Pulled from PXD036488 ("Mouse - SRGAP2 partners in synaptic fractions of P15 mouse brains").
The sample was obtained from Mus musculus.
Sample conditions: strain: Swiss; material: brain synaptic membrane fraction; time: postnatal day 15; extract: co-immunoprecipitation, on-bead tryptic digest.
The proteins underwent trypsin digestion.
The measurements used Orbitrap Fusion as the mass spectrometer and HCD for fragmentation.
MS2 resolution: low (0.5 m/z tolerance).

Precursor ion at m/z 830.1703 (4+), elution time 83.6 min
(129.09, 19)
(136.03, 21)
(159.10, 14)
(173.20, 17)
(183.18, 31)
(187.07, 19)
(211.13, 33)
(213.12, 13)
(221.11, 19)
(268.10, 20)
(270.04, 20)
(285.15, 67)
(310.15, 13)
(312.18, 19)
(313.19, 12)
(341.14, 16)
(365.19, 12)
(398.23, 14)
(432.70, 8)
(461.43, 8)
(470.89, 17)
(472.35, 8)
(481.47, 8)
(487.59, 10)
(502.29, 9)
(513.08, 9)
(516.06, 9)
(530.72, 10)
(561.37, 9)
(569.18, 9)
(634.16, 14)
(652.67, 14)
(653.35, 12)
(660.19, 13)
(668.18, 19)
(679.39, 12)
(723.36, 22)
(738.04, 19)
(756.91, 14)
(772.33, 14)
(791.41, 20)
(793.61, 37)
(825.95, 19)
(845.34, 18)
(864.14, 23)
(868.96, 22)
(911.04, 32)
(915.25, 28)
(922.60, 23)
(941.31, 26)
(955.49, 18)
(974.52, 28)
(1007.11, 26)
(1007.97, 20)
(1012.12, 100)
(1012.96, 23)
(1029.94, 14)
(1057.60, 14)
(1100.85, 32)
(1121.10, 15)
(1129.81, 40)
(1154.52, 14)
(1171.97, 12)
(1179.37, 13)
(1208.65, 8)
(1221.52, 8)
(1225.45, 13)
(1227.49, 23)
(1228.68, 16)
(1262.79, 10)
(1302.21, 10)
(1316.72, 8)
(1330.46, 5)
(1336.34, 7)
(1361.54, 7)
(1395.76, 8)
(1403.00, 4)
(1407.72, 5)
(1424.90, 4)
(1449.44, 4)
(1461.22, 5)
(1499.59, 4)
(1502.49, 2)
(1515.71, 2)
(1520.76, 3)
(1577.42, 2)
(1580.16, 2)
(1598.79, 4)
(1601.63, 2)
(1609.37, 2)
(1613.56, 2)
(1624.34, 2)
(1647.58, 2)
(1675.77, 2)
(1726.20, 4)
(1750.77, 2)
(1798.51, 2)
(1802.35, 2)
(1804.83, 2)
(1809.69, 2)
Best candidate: FHLDLTHPVEDGIFDSGNFEQFLREKVK 99%
PTMs: none
Chemical formula: C152H225N39O45
Calculated mass: 3316.6517 Da
Backbone bonds with an ion: 12 of 27
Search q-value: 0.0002
Species: Mus musculus
Assignments: y1-H2O at 129.09 | b2 at 285.15 | b3 at 398.23 | b7++ at 432.70 | b8++ at 481.47 | b4 at 513.08 | b9++ at 530.72 | b13++ at 738.04 | y6 at 772.33 | y13++ at 791.41 | precursor-H2O++++ at 825.95 | b15++ at 868.96 | y15++ at 922.60 | b17++ at 941.31 | y25+++ at 974.52 | y26+++ at 1012.12 | y19++ at 1129.81 | y20++ at 1179.37 | y21++ at 1227.49 | b23++ at 1330.46 | b12 at 1361.54 | y25++ at 1461.22